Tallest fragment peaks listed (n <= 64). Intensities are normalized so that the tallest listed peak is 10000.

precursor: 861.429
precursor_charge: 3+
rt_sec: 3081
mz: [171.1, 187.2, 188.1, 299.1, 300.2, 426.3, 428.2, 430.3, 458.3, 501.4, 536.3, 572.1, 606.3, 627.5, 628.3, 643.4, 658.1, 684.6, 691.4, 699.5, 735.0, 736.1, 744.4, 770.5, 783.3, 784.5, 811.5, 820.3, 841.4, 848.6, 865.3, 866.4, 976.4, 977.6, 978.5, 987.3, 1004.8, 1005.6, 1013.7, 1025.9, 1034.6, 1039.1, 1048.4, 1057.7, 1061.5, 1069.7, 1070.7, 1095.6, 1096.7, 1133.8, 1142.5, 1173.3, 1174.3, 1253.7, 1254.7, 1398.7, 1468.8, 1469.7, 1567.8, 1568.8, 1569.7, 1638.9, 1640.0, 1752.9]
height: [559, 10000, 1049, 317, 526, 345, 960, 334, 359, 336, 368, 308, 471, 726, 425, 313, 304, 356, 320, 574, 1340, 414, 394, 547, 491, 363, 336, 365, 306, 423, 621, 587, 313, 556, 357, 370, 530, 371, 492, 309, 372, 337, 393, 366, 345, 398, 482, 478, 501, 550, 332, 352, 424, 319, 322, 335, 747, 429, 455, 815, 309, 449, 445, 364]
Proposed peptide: AVSPAVTNADHYLEVALNSDAGSLPA (0.90)
Modified residues: none
Monoisotopic mass: 2581.2660 Da
Intensity explained: 42%
Precursor neutral mass: 2581.265 Da
Residues whose order the peaks leave open: A1-V2, S3-A9, D10-E14, L17-D20, A21-S23, P25-A26
Assignments: {"y2": 187.2, "b14^2": 735.0, "b14": 1468.8, "b2": 171.1, "y3": 300.2, "y12-18": 1096.7, "b15": 1567.8, "b16": 1638.9, "b16 iso1": 1640.0, "b14 iso1": 1469.7, "b20^2": 1034.6, "b9": 811.5}

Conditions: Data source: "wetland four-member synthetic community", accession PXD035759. Recorded for this sample: organism: Ruminiclostridium cellulolyticum + Desulfovibrio vulgaris + Methanospirillum hungatei + Methanosaeta concilii; strain: H10 + Hildenborough + JF-1 + GP6; material: cells (quad-culture cell pellet); medium: modified VM medium with 10 g/L cellulose. The proteins had been digested by trypsin. Run on LTQ Orbitrap Elite, fragmented with HCD. Expect fragment mass errors of up to 0.5 m/z.